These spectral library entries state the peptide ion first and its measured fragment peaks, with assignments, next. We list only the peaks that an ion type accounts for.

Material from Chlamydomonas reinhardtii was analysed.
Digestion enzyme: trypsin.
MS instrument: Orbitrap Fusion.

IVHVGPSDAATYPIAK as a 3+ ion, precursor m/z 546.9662
Mz 947.494 Int 9 [b10]
Mz 876.455 Int 41 [b9]
Mz 805.420 Int 60 [b8]
Mz 763.435 Int 48 [y7]
Mz 745.426 Int 10 [y7-H2O]
Mz 692.397 Int 100 [y6]
Mz 591.350 Int 43 [y5]
Mz 540.963 Int 7 [prec-H2O+++]
Mz 506.308 Int 26 [b5]
Mz 449.287 Int 19 [b4]
Mz 438.732 Int 14 [b9++]
Mz 428.286 Int 91 [y4]
Mz 410.275 Int 7 [y4-H2O]
Mz 408.734 Int 8 [y8-H2O++]
Mz 403.213 Int 22 [b8++]
Mz 394.208 Int 7 [b8-H2O++]
Mz 362.171 Int 10 [internal TYP]
Mz 350.218 Int 43 [b3]
Mz 282.180 Int 8 [internal PIA]
Mz 237.134 Int 22 [internal VH]
Mz 218.150 Int 20 [y2]
Mz 214.647 Int 8 [y4++]
Mz 211.144 Int 16 [internal PI]
Mz 185.165 Int 9 [a2]
Mz 183.149 Int 7 [internal PI-CO]
Mz 147.113 Int 14 [y1]
Mz 136.076 Int 25 [Y immonium]
Mz 129.102 Int 15 [y1-H2O]
Mz 110.071 Int 15 [H immonium]
Assignment confidence: firm, 99%

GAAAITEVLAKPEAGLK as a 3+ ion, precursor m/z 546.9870
Mz 926.558 Int 51 [y9]
Mz 813.480 Int 59 [y8]
Mz 720.418 Int 24 [y14++]
Mz 684.908 Int 31 [y13++]
Mz 628.363 Int 59 [y12++]
Mz 614.348 Int 100 [y6]
Mz 463.783 Int 18 [y9++]
Mz 330.165 Int 26 [internal TEV]
Mz 231.096 Int 25 [internal TE]
Mz 215.139 Int 20 [internal IT]
Mz 200.102 Int 77 [b3]
Mz 147.112 Int 21 [y1]
Mz 130.086 Int 16 [y1-NH3]
Mz 129.102 Int 80 [y1-H2O]
Mz 129.065 Int 79 [b2]
Assignment confidence: firm, 99%

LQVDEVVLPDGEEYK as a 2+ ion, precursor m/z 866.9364
Mz 1491.725 Int 14 [y13]
Mz 1049.514 Int 42 [y9]
Mz 950.446 Int 32 [y8]
Mz 837.361 Int 100 [y7]
Mz 684.356 Int 19 [b6]
Mz 625.283 Int 28 [y5]
Mz 585.287 Int 14 [b5]
Mz 528.193 Int 16 [internal PDGEE]
Mz 344.145 Int 19 [internal VDE]
Mz 341.218 Int 13 [b3]
Mz 242.150 Int 54 [b2]
Assignment confidence: firm, 99%

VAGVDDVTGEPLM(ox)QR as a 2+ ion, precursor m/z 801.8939
Mz 1276.580 Int 33 [y11]
Mz 1212.589 Int 14 [y11-CH4SO]
Mz 982.531 Int 14 [y9-CH4SO]
Mz 947.462 Int 82 [y8]
Mz 883.462 Int 32 [y8-CH4SO]
Mz 846.414 Int 57 [y7]
Mz 782.415 Int 18 [y7-CH4SO]
Mz 660.349 Int 100 [y5]
Mz 596.351 Int 47 [y5-CH4SO]
Mz 557.256 Int 17 [b6]
Mz 539.246 Int 19 [b6-H2O]
Mz 529.262 Int 12 [a6]
Mz 442.230 Int 11 [b5]
Mz 387.151 Int 23 [internal GVDD]
Mz 330.129 Int 15 [internal VDD]
Mz 327.202 Int 19 [b4]
Mz 303.177 Int 19 [y2]
Mz 299.207 Int 27 [a4]
Mz 228.134 Int 50 [b3]
Mz 171.113 Int 16 [b2]
Assignment confidence: firm, 99%